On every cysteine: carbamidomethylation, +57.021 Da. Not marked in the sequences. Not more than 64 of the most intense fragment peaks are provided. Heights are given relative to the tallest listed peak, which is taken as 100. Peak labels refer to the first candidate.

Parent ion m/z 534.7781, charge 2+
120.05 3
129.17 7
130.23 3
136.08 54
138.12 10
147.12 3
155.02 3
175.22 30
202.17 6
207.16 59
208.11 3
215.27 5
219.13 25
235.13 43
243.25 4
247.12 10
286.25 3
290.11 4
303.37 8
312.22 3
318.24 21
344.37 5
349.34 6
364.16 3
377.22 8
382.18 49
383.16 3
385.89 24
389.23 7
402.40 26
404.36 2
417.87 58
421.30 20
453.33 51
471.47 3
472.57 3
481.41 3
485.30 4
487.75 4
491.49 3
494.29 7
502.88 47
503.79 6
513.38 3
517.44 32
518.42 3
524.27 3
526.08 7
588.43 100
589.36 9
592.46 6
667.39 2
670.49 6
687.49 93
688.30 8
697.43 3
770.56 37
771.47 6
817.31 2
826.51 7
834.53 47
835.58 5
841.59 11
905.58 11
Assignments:
- y1, 175.22
- a2, 207.16
- b2, 235.13
- y2, 303.37
- y6²⁺, 344.37
- b3-H2O, 364.16
- b3, 382.18
- b3 M+1, 383.16
- y3, 402.40
- y7²⁺, 417.87
- y8²⁺, 453.33
- b4, 481.41
- y4, 517.44
- y4 M+1, 518.42
- y5, 588.43
- y5 M+1, 589.36
- b6, 667.39
- y6-NH3, 670.49
- y6, 687.49
- y6 M+1, 688.30
- y7, 834.53
- y7 M+1, 835.58
- y8, 905.58
Top candidate: YAM[Oxidation]VADVKR, 99%
Calculated monoisotopic mass: 1067.5434 Da; Share of listed intensity explained: 62%; Backbone bonds with an ion: 8 of 8; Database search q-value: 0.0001; Residues whose order the peaks leave open: none

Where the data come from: Sample conditions: organism: Salmonella enterica serovar Typhimurium; material: cells; medium: M9CA medium with glucose. Protein digestion was performed with trypsin. Acquisition instrument: Orbitrap Fusion Lumos. Fragment masses are of low resolution, good to about 0.5 m/z.